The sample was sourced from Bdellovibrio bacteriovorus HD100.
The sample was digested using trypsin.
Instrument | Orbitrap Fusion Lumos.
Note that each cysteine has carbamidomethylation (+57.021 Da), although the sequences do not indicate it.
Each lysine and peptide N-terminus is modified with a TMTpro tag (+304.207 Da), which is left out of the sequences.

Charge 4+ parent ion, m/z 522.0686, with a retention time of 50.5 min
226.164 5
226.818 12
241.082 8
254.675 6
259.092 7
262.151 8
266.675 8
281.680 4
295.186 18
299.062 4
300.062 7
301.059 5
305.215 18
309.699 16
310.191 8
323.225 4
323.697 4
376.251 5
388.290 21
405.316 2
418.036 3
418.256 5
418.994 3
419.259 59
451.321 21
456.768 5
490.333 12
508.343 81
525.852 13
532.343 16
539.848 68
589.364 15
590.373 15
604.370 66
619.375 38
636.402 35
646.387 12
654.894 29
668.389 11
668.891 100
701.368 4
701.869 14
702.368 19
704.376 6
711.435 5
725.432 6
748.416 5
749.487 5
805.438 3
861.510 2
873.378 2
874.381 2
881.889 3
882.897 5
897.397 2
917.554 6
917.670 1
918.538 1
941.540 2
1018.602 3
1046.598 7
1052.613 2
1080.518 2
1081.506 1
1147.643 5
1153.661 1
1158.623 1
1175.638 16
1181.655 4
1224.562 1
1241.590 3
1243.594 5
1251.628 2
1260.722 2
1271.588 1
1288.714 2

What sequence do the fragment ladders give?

Precursor m/z 522.0686 at 4+ works out to 2084.245 Da neutral mass.

Beginning at water plus a proton (19.018), read the y ions from the C-terminus:
y1 451.321: +432.303 = K(+304.21)
y2 508.343: +57.022 = G
y3 636.402: +128.059 = Q
y4 749.487: +113.085 = L/I
Whole peptide (MH+) minus the last y ion: 1335.77 = unidentified residues

b series read N-terminus first; origin at a proton (1.007):
b1 419.259: +418.252 = N with the terminal +304.21
b2 532.343: +113.084 = L/I
b3 589.364: +57.021 = G
b4 646.387: +57.023 = G

The complement of y 749.487 lies 690.39 from b 646.387: unidentified residues

What the steps support is NLGG[gap 690.39]LQGK; they leave the rest open. I and L are not distinguished.

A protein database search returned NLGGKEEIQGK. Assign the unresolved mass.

K(tmtpro)EE weighs 690.387, for the gap of 690.39.
Total: 2084.241 Da calculated, 2084.245 Da from the precursor.

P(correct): 99%
Fragment annotation:
ion	m/z
y1 +K	451.321
y1(2+)	226.164
y2 +G	508.343
y2(2+)	254.675
y3 +Q	636.402
y4 +I	749.487
b1 +N	419.259
b2 +L	532.343
b3 +G	589.364
b4 +G	646.387
b5(2+) +K	539.848
b6(2+) +E	604.370
b7(2+) +E	668.891
b8(2+) +I	725.432
y2-H2O	490.333
y3-NH3	619.375
y3-NH3(2+)	310.191
y5-NH3	861.510
y7-H2O(2+)	711.435
internal-EE-H2O	241.082
internal-EE	259.092
internal-GKEE	748.416
cleaved tag	305.215